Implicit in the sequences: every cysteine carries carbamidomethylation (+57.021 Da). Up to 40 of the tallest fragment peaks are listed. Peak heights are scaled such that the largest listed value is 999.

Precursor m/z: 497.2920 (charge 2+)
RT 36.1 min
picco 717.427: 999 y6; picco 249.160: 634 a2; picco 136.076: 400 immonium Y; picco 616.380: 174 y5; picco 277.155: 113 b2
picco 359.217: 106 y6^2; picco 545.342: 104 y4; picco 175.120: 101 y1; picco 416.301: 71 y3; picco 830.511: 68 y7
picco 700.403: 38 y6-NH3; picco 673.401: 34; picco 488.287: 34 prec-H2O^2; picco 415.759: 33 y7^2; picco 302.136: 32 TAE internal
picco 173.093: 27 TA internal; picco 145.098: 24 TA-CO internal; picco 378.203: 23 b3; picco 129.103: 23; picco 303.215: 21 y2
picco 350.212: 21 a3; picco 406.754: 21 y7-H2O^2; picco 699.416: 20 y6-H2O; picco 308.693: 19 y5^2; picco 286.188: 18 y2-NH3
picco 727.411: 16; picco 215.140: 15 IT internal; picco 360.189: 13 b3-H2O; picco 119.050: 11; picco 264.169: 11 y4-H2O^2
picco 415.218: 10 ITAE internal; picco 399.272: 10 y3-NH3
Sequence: YITAEIKR
Match confidence: 99%
Runners-up: -
Modified residues: none | Error: +4.0 ppm | Protein: Prefoldin subunit 6 (PFDN6, O15212) | Residues: 82-89 | Taxon: Homo sapiens | Neutral mass: 992.569 Da | Residues whose order the peaks leave open: none

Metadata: Taxon: Homo sapiens. The fragments were produced by HCD.